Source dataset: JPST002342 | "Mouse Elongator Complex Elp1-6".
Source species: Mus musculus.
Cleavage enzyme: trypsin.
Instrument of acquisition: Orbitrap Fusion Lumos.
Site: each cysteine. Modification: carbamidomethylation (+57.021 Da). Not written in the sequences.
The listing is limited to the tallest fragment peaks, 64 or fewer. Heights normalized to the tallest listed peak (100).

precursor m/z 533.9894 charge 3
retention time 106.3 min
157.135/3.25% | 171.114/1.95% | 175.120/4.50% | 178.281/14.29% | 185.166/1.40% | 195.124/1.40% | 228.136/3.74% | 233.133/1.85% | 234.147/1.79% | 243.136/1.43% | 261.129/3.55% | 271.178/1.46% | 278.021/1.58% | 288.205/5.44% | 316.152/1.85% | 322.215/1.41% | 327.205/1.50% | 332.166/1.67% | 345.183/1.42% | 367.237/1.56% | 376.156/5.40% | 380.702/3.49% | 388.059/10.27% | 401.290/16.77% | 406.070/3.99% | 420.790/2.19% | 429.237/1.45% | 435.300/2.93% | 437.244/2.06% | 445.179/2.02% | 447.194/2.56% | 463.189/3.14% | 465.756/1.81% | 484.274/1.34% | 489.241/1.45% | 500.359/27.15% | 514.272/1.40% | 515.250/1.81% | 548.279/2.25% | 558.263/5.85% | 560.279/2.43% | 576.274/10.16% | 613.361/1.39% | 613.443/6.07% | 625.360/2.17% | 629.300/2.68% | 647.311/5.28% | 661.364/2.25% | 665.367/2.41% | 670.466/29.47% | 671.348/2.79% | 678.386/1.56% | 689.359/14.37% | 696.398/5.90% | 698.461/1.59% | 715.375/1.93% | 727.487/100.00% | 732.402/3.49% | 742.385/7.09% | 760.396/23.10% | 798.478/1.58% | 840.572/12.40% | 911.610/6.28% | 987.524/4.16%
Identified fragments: y(1) = 175.120, y(2) = 288.205, y(3) = 401.290, y(4) = 500.359, y(5) = 613.443, y(6) = 670.466, y(7) = 727.487, y(8) = 840.572, y(8)++ = 420.790, y(9) = 911.610, b(2) = 261.129, b(3) = 376.156, b(4) = 463.189, b(5) = 576.274, b(6) = 689.359, b(7) = 760.396, b(10) = 987.524, y(2)-NH3 = 271.178, b(4)-H2O = 445.179, b(5)-H2O = 558.263, b(6)-CH4SO = 625.360, b(6)-H2O = 671.348, b(7)-CH4SO = 696.398, b(7)-H2O = 742.385, a(2) = 233.133, a(5) = 548.279, a(6) = 661.364, a(7) = 732.402, int. IG = 171.114, int. IGG = 228.136, int. LDS = 316.152, int. GGLV = 327.205, int. LDSL = 429.237
Top candidate: M(ox)LDSLLAIGGLVLLR (confidence 99%)
Error: +2.1 ppm; Matched intensity: 79%; From protein: Elongator complex protein 5 (Elp5, Q99L85); Taxon: Mus musculus